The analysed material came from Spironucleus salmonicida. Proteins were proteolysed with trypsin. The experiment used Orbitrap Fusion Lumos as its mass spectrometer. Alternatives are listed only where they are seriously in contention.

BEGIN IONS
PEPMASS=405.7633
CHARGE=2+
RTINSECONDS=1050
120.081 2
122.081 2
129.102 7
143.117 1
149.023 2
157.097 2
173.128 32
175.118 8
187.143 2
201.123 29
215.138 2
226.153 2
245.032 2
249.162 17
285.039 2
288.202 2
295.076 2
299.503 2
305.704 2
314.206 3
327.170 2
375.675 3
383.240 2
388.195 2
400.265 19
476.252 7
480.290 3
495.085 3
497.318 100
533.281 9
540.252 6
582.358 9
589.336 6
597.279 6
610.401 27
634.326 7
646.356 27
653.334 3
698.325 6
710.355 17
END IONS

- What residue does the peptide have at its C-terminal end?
  Residue: arginine (R).

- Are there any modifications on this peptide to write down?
  None to report.

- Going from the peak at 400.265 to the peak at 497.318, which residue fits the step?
  Observed 97.053, residue mass 97.053, matched to proline (P).

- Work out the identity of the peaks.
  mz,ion
175.118,y1+
400.265,y3+
497.318,y4+
249.162,y4++
610.401,y5+
305.704,y5++
201.123,b2+
314.206,b3+
383.240,y3-NH3+
480.290,y4-NH3+
173.128,a2+
226.153,int PK

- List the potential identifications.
  SLLPPKR - 90%

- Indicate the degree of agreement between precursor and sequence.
  Against the calculated m/z of 405.7634, the error is -0.3 ppm.